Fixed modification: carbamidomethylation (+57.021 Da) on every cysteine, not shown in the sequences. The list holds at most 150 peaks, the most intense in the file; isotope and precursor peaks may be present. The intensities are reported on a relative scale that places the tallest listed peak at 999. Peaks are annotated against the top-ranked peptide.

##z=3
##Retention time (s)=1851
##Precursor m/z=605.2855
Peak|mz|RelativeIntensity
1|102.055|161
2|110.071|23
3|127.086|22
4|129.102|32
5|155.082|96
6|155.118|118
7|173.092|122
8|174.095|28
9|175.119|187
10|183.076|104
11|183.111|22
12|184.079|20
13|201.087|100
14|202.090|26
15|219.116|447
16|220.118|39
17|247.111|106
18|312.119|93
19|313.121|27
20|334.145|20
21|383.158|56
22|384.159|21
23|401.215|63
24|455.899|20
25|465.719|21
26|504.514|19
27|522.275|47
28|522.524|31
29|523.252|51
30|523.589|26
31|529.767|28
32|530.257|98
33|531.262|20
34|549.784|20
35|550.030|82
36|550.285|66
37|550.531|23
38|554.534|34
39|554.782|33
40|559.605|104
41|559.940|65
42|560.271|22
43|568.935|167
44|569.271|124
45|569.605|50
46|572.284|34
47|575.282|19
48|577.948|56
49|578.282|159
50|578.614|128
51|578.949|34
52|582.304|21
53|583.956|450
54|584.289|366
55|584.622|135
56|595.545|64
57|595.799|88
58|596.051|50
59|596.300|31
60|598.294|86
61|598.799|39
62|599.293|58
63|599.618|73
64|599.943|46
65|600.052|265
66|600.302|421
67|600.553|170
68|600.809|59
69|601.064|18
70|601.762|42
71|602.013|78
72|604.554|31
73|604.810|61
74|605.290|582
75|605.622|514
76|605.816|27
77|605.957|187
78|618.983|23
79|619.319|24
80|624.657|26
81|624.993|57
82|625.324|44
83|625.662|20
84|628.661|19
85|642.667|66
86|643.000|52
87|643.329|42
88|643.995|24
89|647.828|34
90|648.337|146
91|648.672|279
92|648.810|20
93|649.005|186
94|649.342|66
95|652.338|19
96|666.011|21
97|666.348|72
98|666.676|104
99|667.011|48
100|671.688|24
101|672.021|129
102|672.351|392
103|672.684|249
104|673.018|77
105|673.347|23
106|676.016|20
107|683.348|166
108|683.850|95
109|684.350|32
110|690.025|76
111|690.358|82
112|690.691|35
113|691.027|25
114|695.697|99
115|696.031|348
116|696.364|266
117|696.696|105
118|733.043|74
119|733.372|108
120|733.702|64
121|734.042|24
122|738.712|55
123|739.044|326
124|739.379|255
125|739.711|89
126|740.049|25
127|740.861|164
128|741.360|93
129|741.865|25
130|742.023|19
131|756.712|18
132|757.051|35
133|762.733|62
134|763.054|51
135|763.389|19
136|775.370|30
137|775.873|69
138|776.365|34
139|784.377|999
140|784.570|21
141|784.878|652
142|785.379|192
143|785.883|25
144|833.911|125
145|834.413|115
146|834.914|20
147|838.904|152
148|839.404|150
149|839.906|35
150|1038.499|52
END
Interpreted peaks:
175.119,y(1) +R
401.215,y(3) +PE
530.257,y(4) +E
465.719,y(7)(2+) +RED
529.767,y(8)(2+) +K
598.294,y(9)(2+) +H
647.828,y(10)(2+) +V
683.348,y(11)(2+) +A
740.861,y(12)(2+) +D
784.377,y(13)(2+) +S
523.252,y(13)(3+)
833.911,y(14)(2+) +V
247.111,b(2) +M(ox)V
334.145,b(3) +S
775.370,y(13)-H2O(2+)
183.111,b(2)-CH4SO
219.116,a(2)
583.956,p-CH4SO(3+)
599.618,p-NH3(3+)
605.290,p(3+)
102.055,immonium E
110.071,immonium H
220.118,a(2) iso1
523.589,y(13)(3+) iso1
531.262,y(4) iso1
584.289,p-CH4SO(3+) iso1
584.622,p-CH4SO(3+) iso2
598.799,y(9)(2+) iso1
605.622,p(3+) iso1
605.957,p(3+) iso2
683.850,y(11)(2+) iso1
684.350,y(11)(2+) iso2
741.360,y(12)(2+) iso1
741.865,y(12)(2+) iso2
784.878,y(13)(2+) iso1
785.379,y(13)(2+) iso2
785.883,y(13)(2+) iso3
834.413,y(14)(2+) iso1
834.914,y(14)(2+) iso2
Best hit: M(ox)VSDAVHKREDEPER
Match confidence: strong
Modifications: oxidation on M1 | Molecular formula: C73H120N24O28S | Precursor mass error: -4.3 ppm | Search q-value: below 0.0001 | Observed mass: 1812.835 Da | Residues whose order the peaks leave open: R9-D11, P13-E14

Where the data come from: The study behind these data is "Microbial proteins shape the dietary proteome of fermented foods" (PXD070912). Sample details: material: tempeh; extract: SDS lysate, S-Trap tryptic peptides. Proteins were proteolysed with trypsin. The instrument was Orbitrap Exploris 480, and the fragmentation method was HCD.